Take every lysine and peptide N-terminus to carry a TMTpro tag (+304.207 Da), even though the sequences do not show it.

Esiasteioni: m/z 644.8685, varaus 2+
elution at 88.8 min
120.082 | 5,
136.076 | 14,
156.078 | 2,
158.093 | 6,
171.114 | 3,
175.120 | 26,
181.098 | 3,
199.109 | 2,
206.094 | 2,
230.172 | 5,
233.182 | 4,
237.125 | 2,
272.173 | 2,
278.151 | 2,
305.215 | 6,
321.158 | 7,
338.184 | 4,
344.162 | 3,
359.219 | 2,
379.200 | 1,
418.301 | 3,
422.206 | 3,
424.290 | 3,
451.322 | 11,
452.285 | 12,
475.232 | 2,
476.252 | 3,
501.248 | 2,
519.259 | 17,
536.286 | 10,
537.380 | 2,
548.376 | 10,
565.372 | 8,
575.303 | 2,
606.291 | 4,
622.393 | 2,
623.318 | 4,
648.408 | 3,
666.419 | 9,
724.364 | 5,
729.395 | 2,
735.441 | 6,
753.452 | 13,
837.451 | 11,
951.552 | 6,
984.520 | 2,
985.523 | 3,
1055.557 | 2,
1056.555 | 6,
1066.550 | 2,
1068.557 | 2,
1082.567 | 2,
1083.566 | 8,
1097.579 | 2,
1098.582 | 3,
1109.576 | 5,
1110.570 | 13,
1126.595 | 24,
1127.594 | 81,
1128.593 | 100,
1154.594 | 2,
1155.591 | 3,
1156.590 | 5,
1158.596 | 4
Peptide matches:
#1 FLTSPTYR (firm, 99%)
Modified residues: only the fixed ones
Theoretical neutral mass: 1287.7148 Da
Mass error: +5.9 ppm
Bonds covered: 6 of 7
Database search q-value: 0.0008
Species: Mus musculus
Order not shown by the fragments: P5-T6
Explained peaks:
120.082 | 5 = immonium F,
136.076 | 14 = immonium Y,
156.078 | 2 = unassigned,
158.093 | 6 = y1-NH3+,
171.114 | 3 = unassigned,
175.120 | 26 = y1+,
181.098 | 3 = unassigned,
199.109 | 2 = unassigned,
206.094 | 2 = unassigned,
230.172 | 5 = unassigned,
233.182 | 4 = unassigned,
237.125 | 2 = unassigned,
272.173 | 2 = unassigned,
278.151 | 2 = unassigned,
305.215 | 6 = intact tag,
321.158 | 7 = y2-NH3+,
338.184 | 4 = y2+,
344.162 | 3 = unassigned,
359.219 | 2 = unassigned,
379.200 | 1 = unassigned,
418.301 | 3 = unassigned,
422.206 | 3 = y3-NH3+,
424.290 | 3 = a1+,
451.322 | 11 = unassigned,
452.285 | 12 = b1+,
475.232 | 2 = unassigned,
476.252 | 3 = unassigned,
501.248 | 2 = unassigned,
519.259 | 17 = y4-NH3+,
536.286 | 10 = y4+,
537.380 | 2 = a2+,
548.376 | 10 = unassigned,
565.372 | 8 = b2+,
575.303 | 2 = unassigned,
606.291 | 4 = y5-NH3+,
622.393 | 2 = unassigned,
623.318 | 4 = y5+,
648.408 | 3 = b3-H2O+,
666.419 | 9 = b3+,
724.364 | 5 = y6+,
729.395 | 2 = unassigned,
735.441 | 6 = b4-H2O+,
753.452 | 13 = b4+,
837.451 | 11 = y7+,
951.552 | 6 = b6+,
984.520 | 2 = unassigned,
985.523 | 3 = unassigned,
1055.557 | 2 = unassigned,
1056.555 | 6 = unassigned,
1066.550 | 2 = unassigned,
1068.557 | 2 = unassigned,
1082.567 | 2 = unassigned,
1083.566 | 8 = unassigned,
1097.579 | 2 = unassigned,
1098.582 | 3 = unassigned,
1109.576 | 5 = unassigned,
1110.570 | 13 = unassigned,
1126.595 | 24 = unassigned,
1127.594 | 81 = unassigned,
1128.593 | 100 = unassigned,
1154.594 | 2 = unassigned,
1155.591 | 3 = unassigned,
1156.590 | 5 = unassigned,
1158.596 | 4 = unassigned

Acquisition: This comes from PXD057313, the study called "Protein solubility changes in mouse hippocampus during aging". The sample analysed here came from Mus musculus. Digestion was done with trypsin. The fragmentation method was HCD, and the measurements were made on Orbitrap Exploris 480.